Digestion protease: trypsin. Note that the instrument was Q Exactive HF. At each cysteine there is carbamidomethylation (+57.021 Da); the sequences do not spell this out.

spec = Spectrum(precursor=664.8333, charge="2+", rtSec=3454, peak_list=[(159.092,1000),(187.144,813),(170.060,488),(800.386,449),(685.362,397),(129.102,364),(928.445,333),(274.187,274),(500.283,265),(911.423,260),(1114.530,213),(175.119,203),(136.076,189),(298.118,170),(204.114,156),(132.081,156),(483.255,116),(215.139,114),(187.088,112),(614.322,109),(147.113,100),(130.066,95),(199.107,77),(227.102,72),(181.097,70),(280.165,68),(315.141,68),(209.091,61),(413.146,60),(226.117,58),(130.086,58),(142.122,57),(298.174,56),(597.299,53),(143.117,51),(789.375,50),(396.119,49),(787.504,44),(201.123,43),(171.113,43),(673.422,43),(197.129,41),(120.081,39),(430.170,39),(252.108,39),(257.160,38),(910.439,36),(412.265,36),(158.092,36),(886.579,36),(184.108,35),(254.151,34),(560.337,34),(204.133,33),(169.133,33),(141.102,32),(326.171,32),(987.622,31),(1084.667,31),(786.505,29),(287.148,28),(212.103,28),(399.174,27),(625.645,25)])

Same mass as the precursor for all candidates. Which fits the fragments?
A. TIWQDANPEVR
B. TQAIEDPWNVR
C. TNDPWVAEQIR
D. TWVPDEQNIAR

TIWQDANPEVR, candidate A. Looking at matched b and y ions, we get 9 for A, 2 for B, 1 for C and 1 for D.

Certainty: 0.99
Peak annotations: {"158.092": "y1-NH3+", "159.092": "imm. W", "175.119": "y1+", "184.108": "internal NP-CO", "187.144": "a2+", "197.129": "b2-H2O+", "199.107": "internal PE-CO", "209.091": "internal PE-H2O", "212.103": "internal NP", "215.139": "b2+", "227.102": "internal PE", "257.160": "y2-NH3+", "274.187": "y2+", "326.171": "internal PEV", "430.170": "internal WQD", "483.255": "y4-NH3+", "500.283": "y4+", "597.299": "y5-NH3+", "614.322": "y5+", "685.362": "y6+", "800.386": "y7+", "910.439": "y8-H2O+", "911.423": "y8-NH3+", "928.445": "y8+", "1114.530": "y9+"}